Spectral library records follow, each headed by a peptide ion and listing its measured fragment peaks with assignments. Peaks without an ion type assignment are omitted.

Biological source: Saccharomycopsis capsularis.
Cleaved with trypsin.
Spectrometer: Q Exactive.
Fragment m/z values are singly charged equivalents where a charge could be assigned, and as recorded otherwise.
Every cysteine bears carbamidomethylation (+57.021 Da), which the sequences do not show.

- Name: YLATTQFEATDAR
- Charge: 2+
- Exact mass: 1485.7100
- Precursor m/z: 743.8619
Product m/z	intensity	Annotation
101.07	3	Q immonium
120.08	3	F immonium
136.07	95	Y immonium
145.10	3	int. AT-CO
158.09	5	y(1)-NH3
173.09	8	int. AT
175.12	11	y(1)
212.10	3	int. TQ-H2O
229.13	3	y(2)-NH3
230.11	9	int. TQ
246.15	64	y(2)
249.16	100	a(2)
277.15	67	b(2)
348.15	2	int. FEA
348.19	8	b(3)
361.18	4	y(3)
449.24	2	b(4)
462.23	7	y(4)
533.27	17	y(5)
662.31	15	y(6)
809.37	39	y(7)
919.42	6	y(8)-H2O
920.40	7	y(8)-NH3
937.42	16	y(8)
1038.47	25	y(9)
1139.53	14	y(10)
1192.54	5	y(11)-H2O
1210.56	20	y(11)
ID confidence: 0.99